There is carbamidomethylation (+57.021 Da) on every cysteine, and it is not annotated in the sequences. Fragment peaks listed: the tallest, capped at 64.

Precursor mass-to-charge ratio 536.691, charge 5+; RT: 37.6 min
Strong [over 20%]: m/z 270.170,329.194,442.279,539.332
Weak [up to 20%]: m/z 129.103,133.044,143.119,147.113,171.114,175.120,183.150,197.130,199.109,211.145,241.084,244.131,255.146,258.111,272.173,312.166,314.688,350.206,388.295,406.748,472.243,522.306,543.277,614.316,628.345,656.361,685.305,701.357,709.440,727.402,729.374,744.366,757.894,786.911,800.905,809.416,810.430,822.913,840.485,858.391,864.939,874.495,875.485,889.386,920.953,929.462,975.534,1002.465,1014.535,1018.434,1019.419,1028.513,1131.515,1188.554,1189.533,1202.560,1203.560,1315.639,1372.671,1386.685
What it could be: {"VDKEALALCTDRDLQEIGIPLGPR": "99%"}
PTMs: only the fixed ones
Formula: C115H195N33O38S
Monoisotopic mass: 2678.4062 Da
Bond coverage: 15 of 23
Protein: Triacylglycerol hydrolase DDHD2 (DDHD2, O94830)
Location: 411-434
Precursor neutral mass: 2678.419 Da
Stretches of unproven order: V1-E4, C9-D13, G18-I19
Fragment assignments:
133.044,immonium C(cam)
143.119,internal-IG-CO
171.114,internal-IG
175.120,y1
183.150,internal-IP-CO
211.145,internal-IP
244.131,internal-DK
255.146,y2-NH3
258.111,internal-QE
270.170,y5²⁺
272.173,y2
312.166,y3-NH3
329.194,y3
442.279,y4
472.243,b4
522.306,y5-NH3
539.332,y5
543.277,b5
656.361,b6
709.440,y7
727.402,b7
744.366,b13²⁺
800.905,b14²⁺
840.485,b8
864.939,b15²⁺
920.953,b16-NH3²⁺
929.462,b16²⁺

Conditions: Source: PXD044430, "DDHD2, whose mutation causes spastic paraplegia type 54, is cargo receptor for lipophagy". Biological source: Homo sapiens. Enzyme used for proteolysis: trypsin. Fragmentation by HCD; spectra measured on Orbitrap Fusion Lumos.